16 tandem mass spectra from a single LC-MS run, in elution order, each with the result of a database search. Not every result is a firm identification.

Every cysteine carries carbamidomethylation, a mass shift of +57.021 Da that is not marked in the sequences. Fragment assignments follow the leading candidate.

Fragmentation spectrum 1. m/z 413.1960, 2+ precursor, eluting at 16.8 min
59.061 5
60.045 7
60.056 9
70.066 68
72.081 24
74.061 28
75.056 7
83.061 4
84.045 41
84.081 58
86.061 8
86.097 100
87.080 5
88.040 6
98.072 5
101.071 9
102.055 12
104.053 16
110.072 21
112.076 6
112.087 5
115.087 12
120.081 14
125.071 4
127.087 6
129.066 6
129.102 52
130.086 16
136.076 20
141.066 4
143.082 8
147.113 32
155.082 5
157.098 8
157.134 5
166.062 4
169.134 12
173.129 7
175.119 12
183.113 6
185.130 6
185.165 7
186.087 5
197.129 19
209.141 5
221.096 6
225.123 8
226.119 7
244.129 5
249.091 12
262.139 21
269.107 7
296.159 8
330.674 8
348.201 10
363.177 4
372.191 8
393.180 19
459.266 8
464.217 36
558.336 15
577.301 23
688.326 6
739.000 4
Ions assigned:
y1 +K: 147.113
y2 +D: 262.139
y3 +M: 393.180
y4 +A: 464.217
y5 +L: 577.301
b2 +M[Oxidation]T: 249.091
y1-H2O: 129.102
y1-NH3: 130.086
y2-H2O: 244.129
y6-H2O++: 330.674
a2: 221.096
imm(T): 74.061
imm(K-NH3): 84.081
imm(L/I): 86.097
imm(D): 88.040
imm(M): 104.053
Top hit: M[Oxidation]TLAMDK
Probability: 0.99
Mass error: +0.3 ppm
Protein: Glycolate oxidase, subunit GlcD (ANACAC_01353, B0MCR1)
Observed mass: 824.377 Da

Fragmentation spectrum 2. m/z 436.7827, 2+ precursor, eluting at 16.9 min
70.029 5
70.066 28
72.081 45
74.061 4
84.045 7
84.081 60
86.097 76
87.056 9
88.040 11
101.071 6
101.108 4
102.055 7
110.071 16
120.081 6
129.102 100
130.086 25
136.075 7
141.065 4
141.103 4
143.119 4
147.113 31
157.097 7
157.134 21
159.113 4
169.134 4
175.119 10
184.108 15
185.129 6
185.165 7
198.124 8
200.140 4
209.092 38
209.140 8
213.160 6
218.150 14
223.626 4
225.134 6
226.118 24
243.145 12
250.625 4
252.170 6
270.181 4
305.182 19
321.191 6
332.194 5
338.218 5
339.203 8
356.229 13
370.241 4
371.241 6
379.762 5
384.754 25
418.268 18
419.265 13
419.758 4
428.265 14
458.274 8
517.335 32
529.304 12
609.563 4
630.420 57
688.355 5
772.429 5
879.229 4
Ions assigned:
y1 +K: 147.113
y2 +A: 218.150
y3 +S: 305.182
y4 +L: 418.268
y5 +V: 517.335
y6 +L: 630.420
y7++ +K: 379.762
b2 +NK: 243.145
b3 +L: 356.229
y1-H2O: 129.102
y1-NH3: 130.086
y2-H2O: 200.140
b2-H2O: 225.134
b2-NH3: 226.118
b3-H2O: 338.218
b3-NH3: 339.203
a1: 87.056
prec-NH3++: 428.265
int. LV-CO: 185.165
int. LV: 213.160
imm(V): 72.081
imm(K-NH3): 84.081
imm(L/I): 86.097
imm(K): 101.108
Top hit: NKLVLSAK
Probability: 0.99
Mass error: +2.0 ppm
Protein: S1 RNA binding domain protein (ANACAC_00921, B0MBX8)
Observed mass: 871.551 Da

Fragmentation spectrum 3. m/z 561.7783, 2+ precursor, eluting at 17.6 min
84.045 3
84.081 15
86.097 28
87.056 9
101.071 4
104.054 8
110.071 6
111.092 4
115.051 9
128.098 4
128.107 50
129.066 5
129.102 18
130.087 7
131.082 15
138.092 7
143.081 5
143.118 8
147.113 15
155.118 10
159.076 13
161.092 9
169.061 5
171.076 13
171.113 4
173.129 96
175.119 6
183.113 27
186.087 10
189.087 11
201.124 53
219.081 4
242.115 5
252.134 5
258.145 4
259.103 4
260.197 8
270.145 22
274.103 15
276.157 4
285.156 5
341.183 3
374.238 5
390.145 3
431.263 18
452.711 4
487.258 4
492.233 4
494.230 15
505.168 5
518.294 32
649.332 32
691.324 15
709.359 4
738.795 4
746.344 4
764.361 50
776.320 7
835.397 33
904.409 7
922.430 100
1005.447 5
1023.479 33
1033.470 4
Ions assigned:
y1 +K: 147.113
y2 +I: 260.197
y3 +N: 374.238
y4 +G: 431.263
y5 +S: 518.294
y6 +M: 649.332
y7 +D: 764.361
y8 +A: 835.397
y9 +S: 922.430
y10 +T: 1023.479
b2 +VT: 201.124
y1-H2O: 129.102
y1-NH3: 130.087
y7-H2O: 746.344
y9-H2O++: 452.711
b2-H2O: 183.113
b3-H2O: 270.145
b4-H2O: 341.183
a2: 173.129
int. SA-CO: 131.082
int. SA: 159.076
int. TS-CO: 161.092
int. TS-H2O: 171.076
int. TS: 189.087
int. MS: 219.081
int. SGN: 259.103
int. SAD: 274.103
int. GNI: 285.156
int. MSGN: 390.145
imm(K-NH3): 84.081
imm(L/I): 86.097
imm(N): 87.056
imm(M): 104.054
Top hit: VTSADMSGNIK
Probability: 0.99
Mass error: +3.0 ppm
Protein: Lipoprotein (ANACAC_00130, B0M9K7)
Observed mass: 1121.542 Da

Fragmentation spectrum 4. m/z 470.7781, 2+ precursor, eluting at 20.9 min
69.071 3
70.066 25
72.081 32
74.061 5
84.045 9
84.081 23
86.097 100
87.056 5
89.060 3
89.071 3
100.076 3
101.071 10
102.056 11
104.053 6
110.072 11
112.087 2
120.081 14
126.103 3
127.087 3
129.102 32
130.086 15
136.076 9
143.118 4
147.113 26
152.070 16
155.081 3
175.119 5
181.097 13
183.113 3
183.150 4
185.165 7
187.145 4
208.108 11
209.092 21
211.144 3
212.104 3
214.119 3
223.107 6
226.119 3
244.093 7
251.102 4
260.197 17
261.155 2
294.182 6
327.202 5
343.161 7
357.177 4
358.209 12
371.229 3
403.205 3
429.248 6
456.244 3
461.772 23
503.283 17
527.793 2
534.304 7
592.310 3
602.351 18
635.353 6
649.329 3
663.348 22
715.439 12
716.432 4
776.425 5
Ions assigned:
y1 +K: 147.113
y2 +I: 260.197
y4 +NE: 503.283
y5 +V: 602.351
y6 +I: 715.439
b2 +QP: 226.119
y1-H2O: 129.102
y1-NH3: 130.086
y3-H2O: 371.229
b2-H2O: 208.108
b2-NH3: 209.092
b5-H2O: 534.304
b6-H2O: 663.348
b7-H2O: 776.425
a1: 101.071
prec-H2O++: 461.772
int. PI-CO: 183.150
int. PI: 211.144
int. VN: 214.119
int. NE: 244.093
int. IVN: 327.202
int. VNE: 343.161
int. NEI: 357.177
int. IVNE: 456.244
imm(P): 70.066
imm(V): 72.081
imm(E-H2O): 84.045
imm(K-NH3): 84.081
imm(L/I): 86.097
imm(N): 87.056
imm(E): 102.056
Top hit: QPIVNEIK
Probability: 0.85
Mass error: +2.9 ppm
Protein: Large ribosomal subunit protein uL10 (rplJ, B0MHE3)
Observed mass: 939.542 Da

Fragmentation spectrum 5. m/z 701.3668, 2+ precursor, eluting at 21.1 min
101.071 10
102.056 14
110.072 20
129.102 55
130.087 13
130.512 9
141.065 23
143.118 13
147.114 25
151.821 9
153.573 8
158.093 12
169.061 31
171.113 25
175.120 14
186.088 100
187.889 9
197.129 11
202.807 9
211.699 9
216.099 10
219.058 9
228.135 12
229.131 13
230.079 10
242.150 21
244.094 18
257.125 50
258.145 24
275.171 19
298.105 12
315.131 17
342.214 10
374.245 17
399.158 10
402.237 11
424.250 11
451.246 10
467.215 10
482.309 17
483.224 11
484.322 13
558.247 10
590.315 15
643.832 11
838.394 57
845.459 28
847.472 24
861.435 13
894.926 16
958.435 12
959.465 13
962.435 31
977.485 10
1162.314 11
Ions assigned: no ion series assigned
Top hit: no peptide assigned
Observed mass: 1400.719 Da

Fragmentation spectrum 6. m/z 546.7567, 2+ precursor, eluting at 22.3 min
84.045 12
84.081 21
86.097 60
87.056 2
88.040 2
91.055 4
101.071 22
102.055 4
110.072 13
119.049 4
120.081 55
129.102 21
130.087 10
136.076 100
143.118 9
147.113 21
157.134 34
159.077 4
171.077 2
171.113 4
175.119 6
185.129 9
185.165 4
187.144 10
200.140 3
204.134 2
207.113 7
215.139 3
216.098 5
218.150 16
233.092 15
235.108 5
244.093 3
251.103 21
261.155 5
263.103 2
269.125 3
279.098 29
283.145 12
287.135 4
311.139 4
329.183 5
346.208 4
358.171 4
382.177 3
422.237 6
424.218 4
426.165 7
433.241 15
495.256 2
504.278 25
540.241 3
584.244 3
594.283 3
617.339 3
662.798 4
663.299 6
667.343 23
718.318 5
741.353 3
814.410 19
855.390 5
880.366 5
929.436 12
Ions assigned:
y1 +K: 147.113
y2 +A: 218.150
y3 +Q: 346.208
y4 +S: 433.241
y5 +A: 504.278
y6 +Y: 667.343
y7 +F: 814.410
y8 +D: 929.436
b2 +YD: 279.098
b3 +F: 426.165
y1-H2O: 129.102
y1-NH3: 130.087
y2-H2O: 200.140
y3-NH3: 329.183
a2: 251.103
int. AS: 159.077
int. YA-CO: 207.113
int. SQ: 216.098
int. YA: 235.108
int. DF: 263.103
int. ASQ-H2O: 269.125
int. FY-CO: 283.145
int. ASQ: 287.135
int. FY: 311.139
int. ASQA: 358.171
int. FYA: 382.177
imm(Q-NH3): 84.045
imm(K-NH3): 84.081
imm(D): 88.040
imm(Q): 101.071
imm(F): 120.081
imm(Y): 136.076
Top hit: YDFYASQAK
Probability: 0.99
Mass error: +5.9 ppm
Protein: Rubrerythrin (ANACAC_02855, B0MH93)
Observed mass: 1091.499 Da

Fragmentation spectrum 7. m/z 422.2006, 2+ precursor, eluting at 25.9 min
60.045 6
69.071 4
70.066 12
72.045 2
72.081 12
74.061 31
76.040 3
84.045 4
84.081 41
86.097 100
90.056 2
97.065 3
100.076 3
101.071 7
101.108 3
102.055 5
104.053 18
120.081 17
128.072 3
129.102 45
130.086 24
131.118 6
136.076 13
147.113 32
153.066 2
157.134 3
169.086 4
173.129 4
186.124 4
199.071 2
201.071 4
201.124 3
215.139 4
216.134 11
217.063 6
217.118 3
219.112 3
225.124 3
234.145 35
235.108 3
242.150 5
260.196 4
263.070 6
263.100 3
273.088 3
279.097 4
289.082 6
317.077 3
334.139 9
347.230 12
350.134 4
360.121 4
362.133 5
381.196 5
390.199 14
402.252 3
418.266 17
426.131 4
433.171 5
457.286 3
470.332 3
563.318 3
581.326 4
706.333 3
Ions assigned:
y1 +K: 147.113
y2 +L: 260.196
y3 +S: 347.230
y5 +FS: 581.326
b2 +M[Oxidation]D: 263.070
y1-H2O: 129.102
y1-NH3: 130.086
y5-H2O: 563.318
b2-CH4SO: 199.071
b4-CH4SO: 433.171
prec-CH4SO++: 390.199
int. DFS: 350.134
imm(S): 60.045
imm(K-NH3): 84.081
imm(L/I): 86.097
imm(K): 101.108
imm(M): 104.053
imm(F): 120.081
Top hit: M[Oxidation]DFSSLK
Probability: 0.45
Observed mass: 842.387 Da

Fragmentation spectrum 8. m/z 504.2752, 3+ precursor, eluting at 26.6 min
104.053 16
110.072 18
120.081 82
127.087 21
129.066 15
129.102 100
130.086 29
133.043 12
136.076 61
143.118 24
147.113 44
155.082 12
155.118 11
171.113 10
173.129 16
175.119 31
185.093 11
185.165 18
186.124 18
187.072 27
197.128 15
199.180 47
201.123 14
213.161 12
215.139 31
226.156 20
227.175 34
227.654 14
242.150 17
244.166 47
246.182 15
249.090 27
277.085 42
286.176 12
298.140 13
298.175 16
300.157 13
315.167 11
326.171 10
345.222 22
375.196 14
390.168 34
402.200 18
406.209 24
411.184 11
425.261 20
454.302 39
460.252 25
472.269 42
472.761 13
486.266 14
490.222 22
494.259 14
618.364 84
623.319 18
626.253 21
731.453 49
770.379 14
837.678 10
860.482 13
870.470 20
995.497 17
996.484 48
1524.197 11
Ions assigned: no ion series assigned
Top hit: no peptide assigned
Observed mass: 1509.804 Da

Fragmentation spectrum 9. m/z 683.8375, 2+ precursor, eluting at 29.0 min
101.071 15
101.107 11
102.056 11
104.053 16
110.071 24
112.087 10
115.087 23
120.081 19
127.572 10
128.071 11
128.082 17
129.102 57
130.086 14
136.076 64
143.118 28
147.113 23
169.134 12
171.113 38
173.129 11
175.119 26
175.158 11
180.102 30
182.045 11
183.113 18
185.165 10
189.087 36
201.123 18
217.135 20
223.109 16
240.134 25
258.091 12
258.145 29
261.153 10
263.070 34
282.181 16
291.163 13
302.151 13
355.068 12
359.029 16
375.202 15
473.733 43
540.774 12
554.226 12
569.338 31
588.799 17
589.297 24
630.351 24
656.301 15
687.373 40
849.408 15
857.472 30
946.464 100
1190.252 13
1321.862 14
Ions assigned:
y1 +K: 147.113
y3 +GS: 291.163
y8: 849.408
y9 +P: 946.464
y9++: 473.733
b2 +LG: 171.113
b3 +S: 258.145
y1-H2O: 129.102
y1-NH3: 130.086
b3-H2O: 240.134
a2: 143.118
int. PCVLAD: 656.301
imm(K): 101.107
imm(Y): 136.076
Top hit: LGSYPCVLADGSK
Probability: 0.90
Mass error: +0.4 ppm
Protein: CTP synthase (pyrG, B0MBE2)
Observed mass: 1365.660 Da

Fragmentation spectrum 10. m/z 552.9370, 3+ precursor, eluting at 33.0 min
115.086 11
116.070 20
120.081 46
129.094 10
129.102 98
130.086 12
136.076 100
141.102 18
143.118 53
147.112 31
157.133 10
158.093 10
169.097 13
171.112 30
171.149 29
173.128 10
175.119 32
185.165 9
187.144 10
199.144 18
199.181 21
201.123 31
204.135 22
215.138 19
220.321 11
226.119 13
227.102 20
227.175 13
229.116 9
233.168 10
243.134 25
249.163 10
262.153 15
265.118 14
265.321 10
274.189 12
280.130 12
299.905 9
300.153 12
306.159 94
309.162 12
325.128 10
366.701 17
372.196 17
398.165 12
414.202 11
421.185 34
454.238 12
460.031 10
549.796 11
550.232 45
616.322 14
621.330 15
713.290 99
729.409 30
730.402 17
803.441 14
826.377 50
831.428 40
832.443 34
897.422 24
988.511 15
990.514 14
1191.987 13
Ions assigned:
y1 +R: 175.119
y2 +M: 306.159
y3 +D: 421.185
y4 +E: 550.232
y5 +Y: 713.290
y6 +L: 826.377
y7 +A: 897.422
b7: 831.428
y1-NH3: 158.093
imm(Y): 136.076
Top hit: LKEEYPALYEDMR
Probability: 0.98
Mass error: +1.6 ppm
Protein: Intein C-terminal splicing region (ANACAC_02886, B0MHC4)
Observed mass: 1655.789 Da

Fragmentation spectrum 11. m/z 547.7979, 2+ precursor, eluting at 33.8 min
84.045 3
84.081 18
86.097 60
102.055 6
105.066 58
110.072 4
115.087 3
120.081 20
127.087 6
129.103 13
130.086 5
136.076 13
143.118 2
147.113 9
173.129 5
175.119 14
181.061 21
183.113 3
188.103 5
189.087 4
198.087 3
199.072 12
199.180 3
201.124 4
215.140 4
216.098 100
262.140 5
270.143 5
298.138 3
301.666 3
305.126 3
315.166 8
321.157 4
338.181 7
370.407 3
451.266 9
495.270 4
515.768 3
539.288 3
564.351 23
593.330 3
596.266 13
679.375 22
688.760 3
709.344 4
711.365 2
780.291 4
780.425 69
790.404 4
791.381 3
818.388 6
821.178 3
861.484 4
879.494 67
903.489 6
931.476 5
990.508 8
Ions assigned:
y1 +R: 175.119
y2 +Y: 338.181
y3 +L: 451.266
y4 +L: 564.351
y5 +D: 679.375
y6 +T: 780.425
y7 +V: 879.494
b2 +SQ: 216.098
b3 +V: 315.166
y2-NH3: 321.157
y7-H2O: 861.484
y8-H2O++: 495.270
b2-H2O: 198.087
b2-NH3: 199.072
b3-NH3: 298.138
a2: 188.103
prec-NH3++: 539.288
int. VT-CO: 173.129
int. VT-H2O: 183.113
int. VT: 201.124
imm(Q-NH3): 84.045
imm(L/I): 86.097
imm(Y): 136.076
Top hit: SQVTDLLYR
Probability: 0.99
Mass error: +4.1 ppm
Protein: Large ribosomal subunit protein bL17 (rplQ, B0MGW5)
Observed mass: 1093.581 Da

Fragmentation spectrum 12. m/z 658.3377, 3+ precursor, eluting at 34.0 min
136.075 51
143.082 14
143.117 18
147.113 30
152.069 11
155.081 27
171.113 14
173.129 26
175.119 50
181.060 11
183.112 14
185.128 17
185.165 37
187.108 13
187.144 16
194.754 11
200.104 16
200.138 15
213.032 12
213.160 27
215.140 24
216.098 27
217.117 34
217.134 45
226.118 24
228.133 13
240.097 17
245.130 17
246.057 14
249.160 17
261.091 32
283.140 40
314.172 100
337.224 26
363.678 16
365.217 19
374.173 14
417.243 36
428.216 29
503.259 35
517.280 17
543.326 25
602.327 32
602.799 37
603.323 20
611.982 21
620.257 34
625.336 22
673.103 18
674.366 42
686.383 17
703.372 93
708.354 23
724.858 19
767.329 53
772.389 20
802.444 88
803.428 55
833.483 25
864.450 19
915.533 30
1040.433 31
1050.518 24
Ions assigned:
y1 +R: 175.119
y4 +NVD: 503.259
y5 +V: 602.327
y6 +T: 703.372
y7 +V: 802.444
y8 +I: 915.533
b2 +NT: 216.098
b4 +GT: 374.173
int. PGQ: 283.140
int. VNVD: 428.216
Top hit: NTGTESVSPGQIVTVNVDR
Probability: 0.90
Mass error: +2.6 ppm
Protein: 3-isopropylmalate dehydratase large subunit (leuC, B0MIU0)
Observed mass: 1971.991 Da

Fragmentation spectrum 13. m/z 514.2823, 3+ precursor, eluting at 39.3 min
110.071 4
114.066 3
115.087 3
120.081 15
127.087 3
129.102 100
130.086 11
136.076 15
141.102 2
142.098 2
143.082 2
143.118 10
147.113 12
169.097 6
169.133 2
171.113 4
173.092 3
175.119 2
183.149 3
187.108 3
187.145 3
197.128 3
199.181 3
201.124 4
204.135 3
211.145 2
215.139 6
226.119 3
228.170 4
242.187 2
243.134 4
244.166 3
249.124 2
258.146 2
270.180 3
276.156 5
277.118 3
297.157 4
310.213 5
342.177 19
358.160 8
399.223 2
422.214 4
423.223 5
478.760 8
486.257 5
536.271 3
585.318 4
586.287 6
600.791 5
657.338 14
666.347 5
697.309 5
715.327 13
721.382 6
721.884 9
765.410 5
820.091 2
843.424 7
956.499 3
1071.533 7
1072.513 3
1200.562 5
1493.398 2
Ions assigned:
y1 +K: 147.113
y2 +E: 276.156
y3 +F: 423.223
y4 +Y: 586.287
y5 +E: 715.327
y6 +K: 843.424
y6++: 422.214
y7 +L: 956.499
y7++: 478.760
y8 +D: 1071.533
y8++: 536.271
y9 +E: 1200.562
y9++: 600.791
y10++ +I: 657.338
y11++ +K: 721.382
b2 +VK: 228.170
b5 +IED: 585.318
y1-H2O: 129.102
y1-NH3: 130.086
y2-H2O: 258.146
y5-H2O: 697.309
b2-NH3: 211.145
int. IED: 358.160
int. KIED: 486.257
imm(F): 120.081
imm(Y): 136.076
y11++ 13C: 721.884
Top hit: VKIEDLKEYFEK
Probability: 0.99
Mass error: +4.3 ppm
Protein: Glycine--tRNA ligase (glyS, B0MGI0)
Observed mass: 1539.825 Da

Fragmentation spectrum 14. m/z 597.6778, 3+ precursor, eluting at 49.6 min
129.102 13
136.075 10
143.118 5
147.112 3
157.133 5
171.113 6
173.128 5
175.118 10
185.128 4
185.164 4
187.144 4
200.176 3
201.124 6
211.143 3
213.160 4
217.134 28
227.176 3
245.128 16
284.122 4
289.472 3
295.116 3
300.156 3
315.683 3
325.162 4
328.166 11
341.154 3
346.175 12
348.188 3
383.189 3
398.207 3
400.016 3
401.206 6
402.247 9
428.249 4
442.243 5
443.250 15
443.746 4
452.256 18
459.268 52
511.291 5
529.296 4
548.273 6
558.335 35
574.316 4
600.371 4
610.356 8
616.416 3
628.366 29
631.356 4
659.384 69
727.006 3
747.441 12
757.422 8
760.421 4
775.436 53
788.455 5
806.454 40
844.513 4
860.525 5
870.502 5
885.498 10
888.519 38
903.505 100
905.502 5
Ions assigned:
y1 +R: 175.118
y4 +GGI: 402.247
y5 +G: 459.268
y6 +V: 558.335
y7 +T: 659.384
y8 +F: 806.454
y9 +P: 903.505
y9++: 452.256
b4: 428.249
b5 +T: 529.296
b6 +V: 628.366
b7 +F: 775.436
b8 +I: 888.519
y5-NH3: 442.243
y9-H2O: 885.498
y9-H2O++: 443.250
y9-NH3++: 443.746
b2-NH3: 211.143
b5-H2O: 511.291
b6-H2O: 610.356
b7-H2O: 757.422
b8-H2O: 870.502
a2: 200.176
a6: 600.371
a7: 747.441
a8: 860.525
int. VA-CO: 143.118
int. VA: 171.113
int. TV-CO: 173.128
int. TV: 201.124
int. PF-CO: 217.134
int. PF: 245.128
int. VAE: 300.156
int. PFT-H2O: 328.166
int. PFT: 346.175
int. VAET: 401.206
Top hit: KVAETVFIPFTVGGGIR
Probability: 0.99
Mass error: +1.4 ppm
Protein: Imidazole glycerol phosphate synthase subunit HisF (hisF, B0MA09)
Observed mass: 1790.012 Da

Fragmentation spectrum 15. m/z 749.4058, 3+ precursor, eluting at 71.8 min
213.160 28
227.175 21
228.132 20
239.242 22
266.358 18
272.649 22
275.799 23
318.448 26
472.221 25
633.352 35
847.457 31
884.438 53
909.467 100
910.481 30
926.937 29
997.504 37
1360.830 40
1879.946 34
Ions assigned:
y6: 633.352
y8 +FE: 909.467
b2 +VL: 213.160
b9: 884.438
b10 +L: 997.504
Top hit: VLEIDGDAALVQLFETSQGLK
Probability: 0.90
Mass error: +5.1 ppm
Protein: V-type ATP synthase beta chain (atpB, E6MFQ1)
Observed mass: 2245.196 Da

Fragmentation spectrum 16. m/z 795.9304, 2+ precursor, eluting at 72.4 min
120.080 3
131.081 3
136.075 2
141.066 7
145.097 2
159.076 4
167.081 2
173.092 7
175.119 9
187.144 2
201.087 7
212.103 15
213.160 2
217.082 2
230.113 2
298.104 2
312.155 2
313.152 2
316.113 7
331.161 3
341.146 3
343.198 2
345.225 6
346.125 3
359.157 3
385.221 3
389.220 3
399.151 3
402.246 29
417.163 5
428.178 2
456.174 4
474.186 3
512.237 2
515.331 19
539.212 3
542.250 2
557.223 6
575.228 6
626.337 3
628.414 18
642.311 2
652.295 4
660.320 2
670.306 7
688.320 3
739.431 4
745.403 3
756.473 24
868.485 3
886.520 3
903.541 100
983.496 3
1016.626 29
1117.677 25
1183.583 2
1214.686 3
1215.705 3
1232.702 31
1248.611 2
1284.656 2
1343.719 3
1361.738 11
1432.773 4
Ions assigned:
y1 +R: 175.119
y3 +GL: 345.225
y4 +G: 402.246
y5 +L: 515.331
y6 +L: 628.414
y7 +Q: 756.473
y8 +F: 903.541
y9 +I: 1016.626
y10 +T: 1117.677
y11 +D: 1232.702
y12 +E: 1361.738
y13 +A: 1432.773
b2 +GT: 159.076
b3 +A: 230.113
b4 +E: 359.157
b5 +D: 474.186
b6 +T: 575.228
b7 +I: 688.320
y4-NH3: 385.221
y8-NH3: 886.520
y11-H2O: 1214.686
b2-H2O: 141.066
b3-H2O: 212.103
b4-H2O: 341.146
b5-H2O: 456.174
b6-H2O: 557.223
b7-H2O: 670.306
a2: 131.081
a4: 331.161
a7: 660.320
int. TA-CO: 145.097
int. TA: 173.092
int. AE: 201.087
int. DT: 217.082
int. AED-H2O: 298.104
int. AED: 316.113
int. EDT: 346.125
int. IFQ: 389.220
int. TAED: 417.163
imm(F): 120.080
Top hit: GTAEDTIFQLLGGLR
Probability: 0.99
Mass error: +3.1 ppm
Protein: Inosine-5'-monophosphate dehydrogenase (guaB, B0MGB3)
Observed mass: 1589.846 Da

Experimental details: Organisms in this study: Anaerostipes caccae and Pseudoramibacter alactolyticus. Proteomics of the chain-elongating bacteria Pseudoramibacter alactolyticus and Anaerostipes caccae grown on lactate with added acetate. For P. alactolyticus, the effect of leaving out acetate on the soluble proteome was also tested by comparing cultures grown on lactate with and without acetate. Recorded for this sample: material: cells; time: mid-exponential phase. Proteolytic enzyme: trypsin. Setup: Q Exactive, HCD.